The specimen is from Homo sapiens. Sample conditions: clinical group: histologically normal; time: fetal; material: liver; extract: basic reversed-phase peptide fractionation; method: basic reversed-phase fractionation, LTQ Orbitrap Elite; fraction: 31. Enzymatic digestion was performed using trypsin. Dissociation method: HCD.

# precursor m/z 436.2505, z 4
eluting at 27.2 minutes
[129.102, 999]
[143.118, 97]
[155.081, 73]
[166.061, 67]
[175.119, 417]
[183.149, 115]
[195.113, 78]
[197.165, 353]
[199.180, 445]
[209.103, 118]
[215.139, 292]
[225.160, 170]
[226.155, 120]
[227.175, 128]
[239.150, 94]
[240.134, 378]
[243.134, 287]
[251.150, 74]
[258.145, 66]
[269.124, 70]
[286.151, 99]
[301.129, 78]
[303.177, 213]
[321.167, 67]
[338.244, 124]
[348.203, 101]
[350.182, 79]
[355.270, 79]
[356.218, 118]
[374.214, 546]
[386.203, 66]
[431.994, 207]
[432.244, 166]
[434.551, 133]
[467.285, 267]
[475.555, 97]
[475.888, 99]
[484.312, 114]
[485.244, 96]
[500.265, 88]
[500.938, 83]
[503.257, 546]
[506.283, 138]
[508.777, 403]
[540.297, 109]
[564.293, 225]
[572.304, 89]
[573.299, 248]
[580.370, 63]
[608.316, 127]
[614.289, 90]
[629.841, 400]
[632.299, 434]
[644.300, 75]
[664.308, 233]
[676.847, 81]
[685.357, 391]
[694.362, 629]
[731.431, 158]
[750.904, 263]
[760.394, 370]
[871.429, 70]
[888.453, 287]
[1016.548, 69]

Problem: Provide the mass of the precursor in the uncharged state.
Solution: Subtract 1.00728 from the m/z and multiply the result by 4: 1740.973 Da.

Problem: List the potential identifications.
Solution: KIIELEKQKEEAQR (0.99)

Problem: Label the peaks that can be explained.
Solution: {"y1": 175.119, "internal II-CO": 199.180, "internal IE-CO": 215.139, "b2-NH3": 225.160, "internal II": 227.175, "internal EK-H2O": 240.134, "internal IE": 243.134, "internal EK": 258.145, "y2-NH3": 286.151, "y2": 303.177, "b3-NH3": 338.244, "b3": 355.270, "internal IIE": 356.218, "y3": 374.214, "internal EKQ": 386.203, "p-NH3(4+)": 431.994, "p-NH3(4+) M+1": 432.244, "b4-NH3": 467.285, "b4": 484.312, "y4-H2O": 485.244, "y8-NH3(2+)": 500.265, "y12(3+)": 500.938, "y4": 503.257, "y8(2+)": 508.777, "y9-H2O(2+)": 564.293, "y9(2+)": 573.299, "b5-NH3": 580.370, "y5-H2O": 614.289, "y10(2+)": 629.841, "y5": 632.299, "y11-H2O(2+)": 685.357, "y11(2+)": 694.362, "y12(2+)": 750.904, "y6": 760.394, "y7-NH3": 871.429, "y7": 888.453, "y8": 1016.548}

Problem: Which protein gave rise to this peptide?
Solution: Intersectin-1 (ITSN1, Q15811), residues 638 to 651.

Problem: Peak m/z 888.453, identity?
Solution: m/z 888.453 is due to y7, that is, the last 7 residues (QKEEAQR), charge 1+.

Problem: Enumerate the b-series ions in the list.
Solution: b3 and b4.